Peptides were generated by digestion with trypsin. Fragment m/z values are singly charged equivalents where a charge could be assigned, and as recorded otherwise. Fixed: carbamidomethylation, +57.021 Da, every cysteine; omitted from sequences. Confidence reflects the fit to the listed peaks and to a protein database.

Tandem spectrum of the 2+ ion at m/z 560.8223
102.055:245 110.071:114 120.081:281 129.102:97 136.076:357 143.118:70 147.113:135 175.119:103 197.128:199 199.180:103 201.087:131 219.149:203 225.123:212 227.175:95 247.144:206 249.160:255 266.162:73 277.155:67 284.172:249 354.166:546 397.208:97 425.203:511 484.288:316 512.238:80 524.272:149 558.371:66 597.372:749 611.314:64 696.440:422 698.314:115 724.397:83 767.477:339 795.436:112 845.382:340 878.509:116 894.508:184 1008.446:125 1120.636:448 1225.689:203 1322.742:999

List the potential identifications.
(pyro)-QLEAVLSIHK (high, 99%)

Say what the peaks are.
102.055 [E immonium] | 110.071 [H immonium] | 129.102 [y1-H2O] | 147.113 [y1] | 197.128 [a2] | 201.087 [internal EA] | 225.123 [b2] | 266.162 [y2-H2O] | 284.172 [y2] | 354.166 [b3] | 397.208 [a4] | 425.203 [b4] | 484.288 [y4] | 524.272 [b5] | 597.372 [y5] | 696.440 [y6] | 767.477 [y7] | 878.509 [y8-H2O] | 1120.636 [parent]

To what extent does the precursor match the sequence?
The theoretical value, m/z 560.8217, yields a relative error of +1.1 ppm.

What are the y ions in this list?
y1, y2, y4, y5, y6 and y7.

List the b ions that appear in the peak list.
b2, b3, b4 and b5.